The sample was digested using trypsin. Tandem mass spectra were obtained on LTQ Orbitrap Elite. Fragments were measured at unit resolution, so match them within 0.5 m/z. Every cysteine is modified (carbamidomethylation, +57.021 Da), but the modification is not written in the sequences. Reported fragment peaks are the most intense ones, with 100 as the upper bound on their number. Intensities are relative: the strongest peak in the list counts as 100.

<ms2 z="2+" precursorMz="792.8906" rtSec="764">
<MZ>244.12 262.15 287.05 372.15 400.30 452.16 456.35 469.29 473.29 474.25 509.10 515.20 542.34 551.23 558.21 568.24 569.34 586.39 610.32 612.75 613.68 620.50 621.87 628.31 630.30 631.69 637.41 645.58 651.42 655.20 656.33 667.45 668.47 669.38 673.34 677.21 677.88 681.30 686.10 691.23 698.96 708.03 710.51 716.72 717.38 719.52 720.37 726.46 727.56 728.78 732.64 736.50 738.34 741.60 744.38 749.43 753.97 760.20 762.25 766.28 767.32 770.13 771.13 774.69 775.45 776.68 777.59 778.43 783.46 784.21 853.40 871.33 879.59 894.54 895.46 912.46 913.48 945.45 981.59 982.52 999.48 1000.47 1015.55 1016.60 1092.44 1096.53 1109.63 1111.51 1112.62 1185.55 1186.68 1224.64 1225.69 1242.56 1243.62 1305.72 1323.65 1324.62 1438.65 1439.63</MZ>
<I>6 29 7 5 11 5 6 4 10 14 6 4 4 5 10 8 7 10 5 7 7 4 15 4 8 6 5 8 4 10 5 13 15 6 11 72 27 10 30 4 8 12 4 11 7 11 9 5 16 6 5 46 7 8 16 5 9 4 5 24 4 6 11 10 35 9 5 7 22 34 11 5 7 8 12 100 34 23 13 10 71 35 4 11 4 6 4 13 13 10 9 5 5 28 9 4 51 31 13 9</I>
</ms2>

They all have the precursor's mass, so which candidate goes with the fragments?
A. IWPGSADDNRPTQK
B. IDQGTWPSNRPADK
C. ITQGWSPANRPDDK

Option C.

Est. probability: 0.99
Annotated peaks:
ion	m/z
y8	912.46
y9	999.48
b12	1323.65
y13^2	736.50
y9 isotope	1000.47
y8 isotope	913.48
prec-H2O^2	784.21
b12 isotope	1324.62
y12^2	686.10
y2	262.15
y11	1242.56
y6	744.38
y11^2	621.87
y4	474.25
b10	1111.51
b13	1438.65
y8-NH3	895.46
b4	400.30
b6	673.34
b5	586.39
y10	1185.55
a5	558.21
y11 isotope	1243.62
b13 isotope	1439.63
b5-H2O	568.24
y5	630.30
y2-H2O	244.12
a4	372.15
y11-H2O	1224.64
b12-H2O	1305.72